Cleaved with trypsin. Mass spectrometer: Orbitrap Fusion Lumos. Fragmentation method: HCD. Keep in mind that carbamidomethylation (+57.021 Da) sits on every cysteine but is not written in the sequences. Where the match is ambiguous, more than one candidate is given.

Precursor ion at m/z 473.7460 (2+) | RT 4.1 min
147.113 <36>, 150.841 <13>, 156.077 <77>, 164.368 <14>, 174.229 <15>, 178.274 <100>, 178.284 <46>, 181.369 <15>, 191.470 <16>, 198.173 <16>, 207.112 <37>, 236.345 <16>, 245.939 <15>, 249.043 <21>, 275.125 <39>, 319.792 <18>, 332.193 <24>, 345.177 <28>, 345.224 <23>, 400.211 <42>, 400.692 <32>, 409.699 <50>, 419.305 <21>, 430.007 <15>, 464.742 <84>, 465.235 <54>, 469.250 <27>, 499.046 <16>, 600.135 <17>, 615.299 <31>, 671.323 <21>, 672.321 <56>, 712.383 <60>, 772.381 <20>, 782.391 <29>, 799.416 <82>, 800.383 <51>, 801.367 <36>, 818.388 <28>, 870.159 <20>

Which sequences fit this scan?
FSSRHGQK
Posterior probability: 99%

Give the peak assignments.
464.742 = precursor-H2O^2 | 799.416 = y7 | 712.383 = y6 | 672.321 = b6 | 465.235 = precursor-NH3^2 | 800.383 = b7 | 400.211 = y7^2 | 207.112 = a2 | 147.113 = y1 | 400.692 = b7^2 | 615.299 = b5 | 782.391 = y7-NH3 | 469.250 = y4 | 332.193 = y3 | 772.381 = a7

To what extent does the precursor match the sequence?
The calculated m/z is 473.7463, so the error is -0.6 ppm.